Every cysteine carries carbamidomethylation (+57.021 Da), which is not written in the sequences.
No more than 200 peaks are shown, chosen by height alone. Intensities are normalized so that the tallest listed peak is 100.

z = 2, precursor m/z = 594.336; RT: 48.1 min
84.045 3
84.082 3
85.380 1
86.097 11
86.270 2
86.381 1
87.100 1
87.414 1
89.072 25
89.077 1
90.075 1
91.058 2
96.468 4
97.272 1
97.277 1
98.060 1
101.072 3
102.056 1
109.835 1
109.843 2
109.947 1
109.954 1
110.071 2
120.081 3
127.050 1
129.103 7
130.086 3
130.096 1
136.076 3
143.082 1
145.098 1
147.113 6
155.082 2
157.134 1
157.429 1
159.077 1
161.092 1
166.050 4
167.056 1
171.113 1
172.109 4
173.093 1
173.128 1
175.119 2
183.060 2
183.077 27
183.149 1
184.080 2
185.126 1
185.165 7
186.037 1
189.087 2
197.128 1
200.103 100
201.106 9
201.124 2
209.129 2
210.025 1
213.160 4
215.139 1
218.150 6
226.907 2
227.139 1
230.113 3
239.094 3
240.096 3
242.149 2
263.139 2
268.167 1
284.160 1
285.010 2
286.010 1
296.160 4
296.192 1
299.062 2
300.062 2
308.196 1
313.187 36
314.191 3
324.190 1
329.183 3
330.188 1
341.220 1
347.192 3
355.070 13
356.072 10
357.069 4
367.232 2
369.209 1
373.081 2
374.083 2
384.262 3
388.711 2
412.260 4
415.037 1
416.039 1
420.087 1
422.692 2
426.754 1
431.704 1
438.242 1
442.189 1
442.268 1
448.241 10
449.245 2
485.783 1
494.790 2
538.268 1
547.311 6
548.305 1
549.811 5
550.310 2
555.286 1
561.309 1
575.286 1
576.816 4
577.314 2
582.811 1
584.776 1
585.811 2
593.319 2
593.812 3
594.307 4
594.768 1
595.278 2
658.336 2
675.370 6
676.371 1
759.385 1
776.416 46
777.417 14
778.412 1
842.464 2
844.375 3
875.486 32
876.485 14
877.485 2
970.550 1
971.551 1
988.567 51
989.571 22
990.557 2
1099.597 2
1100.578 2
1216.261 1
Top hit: AQLVTQVTEAK
Probability correct: 99%
Modified residues: none
Theoretical neutral mass: 1186.6558 Da
Backbone bonds with an ion: 9 of 10
Observed mass: 1186.657 Da
Order not shown by the fragments: A1-Q2
Interpreted peaks: y1 147.113; y2 218.150; y3 347.192; y4 448.241; y5 547.311; y6 675.370; y7 776.416; y7++ 388.711; y8 875.486; y8++ 438.242; y9 988.567; y9++ 494.790; b2 200.103; b3 313.187; b4 412.260; y1-H2O 129.103; y1-NH3 130.086; y2-NH3 201.124; y3-H2O 329.183; y6-NH3 658.336; y7-NH3 759.385; y9-H2O 970.550; y9-H2O++ 485.783; y10-NH3 1099.597; y10-H2O++ 549.811; b2-NH3 183.077; b3-NH3 296.160; a2 172.109; a4 384.262; int LV-CO 185.165; int LV 213.160; int TQ 230.113; int QL 242.149; int QLV 341.220; int QLVT 442.268; Imm-E-H2O 84.045; Imm-K-NH3 84.082; Imm-L/I 86.097; Imm-Q 101.072; Imm-E 102.056; Imm-L/I 13C 87.100; b2-NH3 13C 184.080; b2 13C 201.106; b3 13C 314.191; y3-H2O 13C 330.188; y4 13C 449.245; y10-H2O++ 13C 550.310; y6 13C 676.371; y7 13C 777.417; y8 13C 876.485; y8 13C2 877.485; y9-H2O 13C 971.551; y9 13C 989.571

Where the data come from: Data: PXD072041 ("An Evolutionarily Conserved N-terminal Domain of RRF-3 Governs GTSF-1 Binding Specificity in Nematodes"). The study's record names Caenorhabditis briggsae and Pristionchus pacificus. Experimental condition: material: whole animals (gravid adults); genotype: wild type; treatment: IgG control (rabbit IgG); time: adult; extract: immunoprecipitation. Protease used: trypsin. Which instrument and fragmentation? Q Exactive Plus and HCD.